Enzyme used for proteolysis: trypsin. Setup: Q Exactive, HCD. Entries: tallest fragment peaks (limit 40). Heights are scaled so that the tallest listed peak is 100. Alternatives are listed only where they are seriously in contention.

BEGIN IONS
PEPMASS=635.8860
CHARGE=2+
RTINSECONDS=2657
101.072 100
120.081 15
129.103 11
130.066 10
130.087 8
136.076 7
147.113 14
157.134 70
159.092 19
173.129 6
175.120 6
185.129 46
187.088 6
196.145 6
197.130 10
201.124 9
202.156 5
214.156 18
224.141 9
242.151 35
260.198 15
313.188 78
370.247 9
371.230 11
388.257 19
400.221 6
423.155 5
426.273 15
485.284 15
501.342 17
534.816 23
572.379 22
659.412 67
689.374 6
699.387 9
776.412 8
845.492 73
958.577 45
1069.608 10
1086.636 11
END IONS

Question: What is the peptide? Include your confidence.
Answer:
#1 ALQLWSALQLK (confident)

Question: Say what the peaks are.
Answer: immonium Q 101.072 | y1-H2O 129.103 | y1-NH3 130.087 | y1 147.113 | a2 157.134 | immonium W 159.092 | b2 185.129 | LQ-CO internal 214.156 | LQ internal 242.151 | y2 260.198 | b3 313.188 | y3-H2O 370.247 | y3-NH3 371.230 | y3 388.257 | SALQ internal 400.221 | b4 426.273 | y4 501.342 | y9-H2O++ 534.816 | y5 572.379 | y6 659.412 | b6 699.387 | y7 845.492 | y8 958.577 | y9-NH3 1069.608 | y9 1086.636

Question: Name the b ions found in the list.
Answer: b2, b3, b4 and b6.